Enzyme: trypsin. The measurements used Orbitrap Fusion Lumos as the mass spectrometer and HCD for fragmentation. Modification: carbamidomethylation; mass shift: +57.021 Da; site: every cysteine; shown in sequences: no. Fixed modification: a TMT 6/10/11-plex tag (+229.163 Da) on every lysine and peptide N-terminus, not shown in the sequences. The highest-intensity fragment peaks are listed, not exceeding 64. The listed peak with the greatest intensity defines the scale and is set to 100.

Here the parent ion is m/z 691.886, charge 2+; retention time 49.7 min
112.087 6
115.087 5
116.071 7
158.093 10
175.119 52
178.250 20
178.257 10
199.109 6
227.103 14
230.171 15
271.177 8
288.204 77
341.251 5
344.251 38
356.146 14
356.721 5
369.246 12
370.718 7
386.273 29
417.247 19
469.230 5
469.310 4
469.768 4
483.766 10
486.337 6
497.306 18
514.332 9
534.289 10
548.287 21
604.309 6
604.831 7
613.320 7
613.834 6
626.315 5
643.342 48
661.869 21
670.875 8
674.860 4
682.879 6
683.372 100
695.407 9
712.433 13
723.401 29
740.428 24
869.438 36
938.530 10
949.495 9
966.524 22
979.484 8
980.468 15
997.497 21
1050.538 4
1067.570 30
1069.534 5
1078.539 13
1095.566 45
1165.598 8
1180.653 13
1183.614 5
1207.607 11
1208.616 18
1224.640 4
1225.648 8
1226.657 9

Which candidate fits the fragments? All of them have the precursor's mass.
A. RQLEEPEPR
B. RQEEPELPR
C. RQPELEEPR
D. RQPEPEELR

D fits best.

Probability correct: 99%
Peak annotations: 112.087 [imm R-NH3], 158.093 [y1-NH3], 175.119 [y1], 199.109 [int PE-CO], 227.103 [int PE], 230.171 [tag ion], 271.177 [y2-NH3], 288.204 [y2], 356.146 [int EPE], 370.718 [b4(2+)], 386.273 [b1], 417.247 [y3], 469.230 [int PEEL], 483.766 [b6(2+)], 486.337 [a2], 497.306 [b2-NH3], 514.332 [b2], 548.287 [b7(2+)], 604.831 [b8(2+)], 626.315 [y5-NH3], 643.342 [y5], 682.879 [precursor-H2O(2+)], 683.372 [precursor-NH3(2+)], 712.433 [a4], 723.401 [b4-NH3], 740.428 [b4], 869.438 [y7], 938.530 [a6], 949.495 [b6-NH3], 966.524 [b6], 979.484 [y8-H2O], 980.468 [y8-NH3], 997.497 [y8], 1067.570 [a7], 1078.539 [b7-NH3], 1095.566 [b7]